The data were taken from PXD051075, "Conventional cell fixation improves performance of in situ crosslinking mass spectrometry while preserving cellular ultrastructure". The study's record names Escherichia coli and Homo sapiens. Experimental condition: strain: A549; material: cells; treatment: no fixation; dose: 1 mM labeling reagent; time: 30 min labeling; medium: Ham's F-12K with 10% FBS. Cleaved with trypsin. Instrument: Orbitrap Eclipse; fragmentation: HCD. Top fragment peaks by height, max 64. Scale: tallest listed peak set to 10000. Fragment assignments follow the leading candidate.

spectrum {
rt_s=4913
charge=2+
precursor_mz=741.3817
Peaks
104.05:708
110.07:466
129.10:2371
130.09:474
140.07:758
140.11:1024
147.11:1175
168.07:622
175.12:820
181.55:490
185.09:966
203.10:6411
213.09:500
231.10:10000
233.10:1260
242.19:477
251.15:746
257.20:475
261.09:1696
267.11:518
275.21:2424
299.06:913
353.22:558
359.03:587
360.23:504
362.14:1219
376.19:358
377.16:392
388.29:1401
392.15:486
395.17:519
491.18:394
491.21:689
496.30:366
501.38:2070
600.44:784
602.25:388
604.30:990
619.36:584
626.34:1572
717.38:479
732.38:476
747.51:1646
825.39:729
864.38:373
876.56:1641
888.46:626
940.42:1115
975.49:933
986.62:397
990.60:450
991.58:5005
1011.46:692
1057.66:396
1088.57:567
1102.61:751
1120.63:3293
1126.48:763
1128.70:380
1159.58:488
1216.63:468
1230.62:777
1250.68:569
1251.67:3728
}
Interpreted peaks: 147.11 y1+ +K | 275.21 y2+ +K | 388.29 y3+ +I | 501.38 y4+ +L | 600.44 y5+ +V | 747.51 y6+ +F | 876.56 y7+ +E | 991.58 y8+ +N(+0.98) | 496.30 y8++ | 1120.63 y9+ +E | 1251.67 y10+ +M | 626.34 y10++ | 231.10 b2+ +TE | 362.14 b3+ +M | 491.18 b4+ +E | 129.10 y1-H2O+ | 130.09 y1-NH3+ | 257.20 y2-H2O+ | 1102.61 y9-H2O+ | 213.09 b2-H2O+ | 203.10 a2+ | 732.38 precursor-H2O++ | 233.10 internal EM-CO | 242.19 internal IK | 261.09 internal EM | 360.23 internal FVL | 376.19 internal EFV | 392.15 internal N(+0.98)EF | 491.21 internal N(+0.98)EFV | 104.05 imm(M)
First choice: TEMEN(+0.98)EFVLIKK
P(correct): 99%
Other contenders: none found
Mods: deamidation on N5 | Elemental formula: C66H108N14O22S | Intensity explained: 72% | Bonds covered: 10 of 11 | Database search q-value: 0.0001 | Protein: Keratin, type II cytoskeletal 8 (KRT8, P05787) | Taxon: Homo sapiens | Measured neutral mass: 1480.749 Da | Order taken from the database: T1-E2